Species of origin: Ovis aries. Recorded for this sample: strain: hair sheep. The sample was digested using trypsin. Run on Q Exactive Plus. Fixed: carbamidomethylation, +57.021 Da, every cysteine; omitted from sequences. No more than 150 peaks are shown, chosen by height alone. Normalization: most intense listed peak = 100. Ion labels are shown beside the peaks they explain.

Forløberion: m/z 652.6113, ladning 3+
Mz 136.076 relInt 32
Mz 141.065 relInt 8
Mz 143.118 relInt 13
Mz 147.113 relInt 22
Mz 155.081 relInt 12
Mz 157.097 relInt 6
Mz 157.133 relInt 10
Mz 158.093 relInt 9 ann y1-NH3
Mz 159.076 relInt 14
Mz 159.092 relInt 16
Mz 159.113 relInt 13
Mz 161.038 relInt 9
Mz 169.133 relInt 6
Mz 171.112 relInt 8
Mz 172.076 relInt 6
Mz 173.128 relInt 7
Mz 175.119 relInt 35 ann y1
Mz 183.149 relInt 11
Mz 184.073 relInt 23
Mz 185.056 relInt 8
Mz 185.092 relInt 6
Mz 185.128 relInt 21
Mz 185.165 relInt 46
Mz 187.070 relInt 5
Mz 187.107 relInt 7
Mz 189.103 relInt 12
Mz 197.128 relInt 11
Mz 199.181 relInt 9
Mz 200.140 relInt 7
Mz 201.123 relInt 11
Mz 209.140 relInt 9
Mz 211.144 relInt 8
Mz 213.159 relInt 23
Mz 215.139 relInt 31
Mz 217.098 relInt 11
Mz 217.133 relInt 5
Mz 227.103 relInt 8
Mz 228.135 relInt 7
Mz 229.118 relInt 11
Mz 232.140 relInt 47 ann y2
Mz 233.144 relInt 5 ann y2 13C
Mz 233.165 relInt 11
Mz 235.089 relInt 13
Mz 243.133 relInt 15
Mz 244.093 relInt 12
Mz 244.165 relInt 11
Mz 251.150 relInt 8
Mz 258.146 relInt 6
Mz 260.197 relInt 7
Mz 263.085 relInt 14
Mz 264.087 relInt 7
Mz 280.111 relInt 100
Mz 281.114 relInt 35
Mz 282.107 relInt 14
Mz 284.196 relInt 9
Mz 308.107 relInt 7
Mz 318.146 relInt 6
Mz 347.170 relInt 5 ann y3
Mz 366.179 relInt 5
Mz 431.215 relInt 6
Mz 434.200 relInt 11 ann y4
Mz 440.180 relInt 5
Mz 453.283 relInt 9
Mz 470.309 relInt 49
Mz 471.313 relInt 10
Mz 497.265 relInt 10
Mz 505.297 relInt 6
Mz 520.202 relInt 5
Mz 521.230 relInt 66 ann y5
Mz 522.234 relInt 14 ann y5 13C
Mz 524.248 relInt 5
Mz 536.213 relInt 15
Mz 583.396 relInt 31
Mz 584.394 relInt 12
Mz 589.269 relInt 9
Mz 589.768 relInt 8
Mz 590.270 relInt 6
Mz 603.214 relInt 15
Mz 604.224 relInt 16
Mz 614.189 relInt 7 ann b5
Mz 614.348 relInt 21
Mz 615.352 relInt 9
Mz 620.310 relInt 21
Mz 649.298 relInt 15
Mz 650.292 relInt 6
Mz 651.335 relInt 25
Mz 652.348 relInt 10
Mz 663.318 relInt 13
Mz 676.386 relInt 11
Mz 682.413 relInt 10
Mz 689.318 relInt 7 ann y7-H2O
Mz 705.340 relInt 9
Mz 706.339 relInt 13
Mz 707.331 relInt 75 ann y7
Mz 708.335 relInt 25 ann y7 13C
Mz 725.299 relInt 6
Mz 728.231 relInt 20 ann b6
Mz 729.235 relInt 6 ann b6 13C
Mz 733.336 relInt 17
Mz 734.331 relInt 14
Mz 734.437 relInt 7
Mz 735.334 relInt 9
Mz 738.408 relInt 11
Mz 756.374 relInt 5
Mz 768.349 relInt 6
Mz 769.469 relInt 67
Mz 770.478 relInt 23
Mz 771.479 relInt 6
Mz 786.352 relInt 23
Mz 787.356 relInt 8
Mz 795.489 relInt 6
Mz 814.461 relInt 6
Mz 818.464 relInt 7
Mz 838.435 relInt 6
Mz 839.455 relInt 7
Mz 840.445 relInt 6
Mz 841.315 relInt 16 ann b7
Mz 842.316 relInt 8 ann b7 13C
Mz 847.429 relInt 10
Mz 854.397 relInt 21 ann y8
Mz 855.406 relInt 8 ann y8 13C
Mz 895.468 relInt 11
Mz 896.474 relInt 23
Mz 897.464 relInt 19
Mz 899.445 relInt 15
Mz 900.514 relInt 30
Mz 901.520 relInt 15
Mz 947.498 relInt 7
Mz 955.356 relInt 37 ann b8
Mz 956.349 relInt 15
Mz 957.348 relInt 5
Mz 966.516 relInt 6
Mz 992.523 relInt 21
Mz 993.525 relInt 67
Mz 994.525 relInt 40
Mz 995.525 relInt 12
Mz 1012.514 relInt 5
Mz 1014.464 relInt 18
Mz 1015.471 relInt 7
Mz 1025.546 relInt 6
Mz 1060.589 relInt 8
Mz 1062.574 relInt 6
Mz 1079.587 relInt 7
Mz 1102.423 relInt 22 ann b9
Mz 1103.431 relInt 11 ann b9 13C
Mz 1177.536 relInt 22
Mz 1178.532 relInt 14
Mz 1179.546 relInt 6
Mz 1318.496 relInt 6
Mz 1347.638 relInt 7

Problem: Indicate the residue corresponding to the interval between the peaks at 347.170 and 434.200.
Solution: The gap is 87.030, which matches serine (S), residue mass 87.032.

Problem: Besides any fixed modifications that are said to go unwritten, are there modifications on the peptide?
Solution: No, none.

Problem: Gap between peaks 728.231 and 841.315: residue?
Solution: The residue mass of leucine or isoleucine (L/I) is 113.084, which matches the gap of 113.084.

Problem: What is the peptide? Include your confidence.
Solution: DDMDHNLNFFSVSSDGR
Certainty: high

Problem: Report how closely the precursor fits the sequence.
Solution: Using the theoretical m/z of 652.6111, one obtains an error of +0.3 ppm.